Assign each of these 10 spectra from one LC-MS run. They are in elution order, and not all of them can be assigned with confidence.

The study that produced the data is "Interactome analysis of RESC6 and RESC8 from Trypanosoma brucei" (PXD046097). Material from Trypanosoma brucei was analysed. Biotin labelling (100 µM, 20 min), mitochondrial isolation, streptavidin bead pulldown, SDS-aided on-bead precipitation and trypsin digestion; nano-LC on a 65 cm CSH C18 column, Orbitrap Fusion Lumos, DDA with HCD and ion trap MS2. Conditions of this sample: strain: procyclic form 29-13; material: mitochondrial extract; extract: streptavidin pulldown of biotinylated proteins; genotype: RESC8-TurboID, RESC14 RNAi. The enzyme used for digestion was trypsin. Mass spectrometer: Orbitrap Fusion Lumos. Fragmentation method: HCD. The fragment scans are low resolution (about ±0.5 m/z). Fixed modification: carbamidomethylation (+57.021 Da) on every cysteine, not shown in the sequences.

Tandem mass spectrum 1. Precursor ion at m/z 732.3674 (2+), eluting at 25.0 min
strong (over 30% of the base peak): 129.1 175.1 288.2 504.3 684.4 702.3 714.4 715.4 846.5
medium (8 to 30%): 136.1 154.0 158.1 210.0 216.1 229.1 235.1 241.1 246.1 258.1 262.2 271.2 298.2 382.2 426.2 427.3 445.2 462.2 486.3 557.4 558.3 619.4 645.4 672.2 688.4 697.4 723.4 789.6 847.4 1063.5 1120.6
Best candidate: no peptide assigned

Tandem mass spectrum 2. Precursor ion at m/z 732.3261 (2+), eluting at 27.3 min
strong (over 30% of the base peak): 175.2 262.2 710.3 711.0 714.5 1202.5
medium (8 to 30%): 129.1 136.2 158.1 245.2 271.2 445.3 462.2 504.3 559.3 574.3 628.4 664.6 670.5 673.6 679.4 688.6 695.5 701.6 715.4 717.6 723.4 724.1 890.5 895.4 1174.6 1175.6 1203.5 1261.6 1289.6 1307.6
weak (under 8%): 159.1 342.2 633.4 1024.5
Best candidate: none found

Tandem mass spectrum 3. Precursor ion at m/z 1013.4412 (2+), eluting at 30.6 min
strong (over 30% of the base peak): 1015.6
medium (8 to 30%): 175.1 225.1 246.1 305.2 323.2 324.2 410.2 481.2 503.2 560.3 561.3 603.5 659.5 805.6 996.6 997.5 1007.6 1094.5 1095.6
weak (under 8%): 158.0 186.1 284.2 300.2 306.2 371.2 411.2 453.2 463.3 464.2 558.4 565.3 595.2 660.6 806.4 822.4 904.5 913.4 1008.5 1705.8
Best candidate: not identified

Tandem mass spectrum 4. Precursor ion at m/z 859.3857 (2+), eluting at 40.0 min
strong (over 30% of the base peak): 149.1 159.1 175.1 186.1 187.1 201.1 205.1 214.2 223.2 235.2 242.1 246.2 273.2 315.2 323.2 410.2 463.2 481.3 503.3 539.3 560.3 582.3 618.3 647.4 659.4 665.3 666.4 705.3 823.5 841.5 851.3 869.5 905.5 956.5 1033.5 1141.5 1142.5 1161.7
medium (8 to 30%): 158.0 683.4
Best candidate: unidentified

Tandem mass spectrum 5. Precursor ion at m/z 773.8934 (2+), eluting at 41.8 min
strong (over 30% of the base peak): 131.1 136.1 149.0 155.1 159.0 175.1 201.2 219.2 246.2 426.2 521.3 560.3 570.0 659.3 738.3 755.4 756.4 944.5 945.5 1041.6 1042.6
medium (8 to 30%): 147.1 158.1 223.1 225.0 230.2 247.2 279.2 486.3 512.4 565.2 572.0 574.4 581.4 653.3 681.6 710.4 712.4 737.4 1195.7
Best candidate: not identified

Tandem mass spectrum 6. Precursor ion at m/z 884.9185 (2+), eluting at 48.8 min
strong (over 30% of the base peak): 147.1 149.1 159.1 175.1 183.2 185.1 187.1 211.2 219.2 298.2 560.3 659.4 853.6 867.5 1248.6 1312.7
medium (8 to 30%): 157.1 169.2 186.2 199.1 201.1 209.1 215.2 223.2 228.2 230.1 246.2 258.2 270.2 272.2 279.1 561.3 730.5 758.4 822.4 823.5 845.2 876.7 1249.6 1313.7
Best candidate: none found

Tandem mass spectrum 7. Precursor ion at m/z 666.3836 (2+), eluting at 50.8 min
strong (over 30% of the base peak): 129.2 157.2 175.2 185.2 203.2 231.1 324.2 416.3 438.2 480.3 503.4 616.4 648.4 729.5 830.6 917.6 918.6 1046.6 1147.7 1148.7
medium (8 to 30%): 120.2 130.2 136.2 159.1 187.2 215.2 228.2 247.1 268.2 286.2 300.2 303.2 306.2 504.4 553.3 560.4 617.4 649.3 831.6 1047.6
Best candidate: REFLLEQLQR
Assignment confidence: 40%
Alternatives: NLTLACRISKR (35%)
Assignments under the best match:
- 120.2: imm(F)
- 129.2: a1
- 157.2: y1-H2O
- 175.2: y1
- 268.2: b2-H2O
- 286.2: b2
- 303.2: y2
- 416.3: y3
- 1046.6: y8
- 1047.6: y8 M+1

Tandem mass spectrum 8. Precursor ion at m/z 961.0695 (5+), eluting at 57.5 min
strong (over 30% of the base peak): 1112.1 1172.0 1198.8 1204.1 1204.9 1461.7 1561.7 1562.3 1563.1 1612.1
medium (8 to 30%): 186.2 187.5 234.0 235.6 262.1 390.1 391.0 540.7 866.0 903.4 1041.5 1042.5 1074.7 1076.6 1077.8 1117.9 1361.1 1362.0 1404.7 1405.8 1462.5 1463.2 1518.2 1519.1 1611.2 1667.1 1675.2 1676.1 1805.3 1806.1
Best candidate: unidentified

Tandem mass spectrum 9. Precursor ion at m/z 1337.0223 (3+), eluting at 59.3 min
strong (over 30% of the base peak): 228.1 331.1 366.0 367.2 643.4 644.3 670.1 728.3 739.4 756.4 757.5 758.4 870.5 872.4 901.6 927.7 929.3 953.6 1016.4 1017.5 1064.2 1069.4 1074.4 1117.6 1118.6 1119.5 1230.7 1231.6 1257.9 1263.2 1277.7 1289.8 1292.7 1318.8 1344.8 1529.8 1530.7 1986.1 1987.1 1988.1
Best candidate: no reliable match

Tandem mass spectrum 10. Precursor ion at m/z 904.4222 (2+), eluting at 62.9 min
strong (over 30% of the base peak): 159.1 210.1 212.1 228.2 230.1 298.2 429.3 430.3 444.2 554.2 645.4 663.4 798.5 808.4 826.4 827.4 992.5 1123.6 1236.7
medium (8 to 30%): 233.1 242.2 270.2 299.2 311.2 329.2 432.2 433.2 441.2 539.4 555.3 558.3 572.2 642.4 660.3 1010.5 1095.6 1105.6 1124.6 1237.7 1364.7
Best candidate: not identified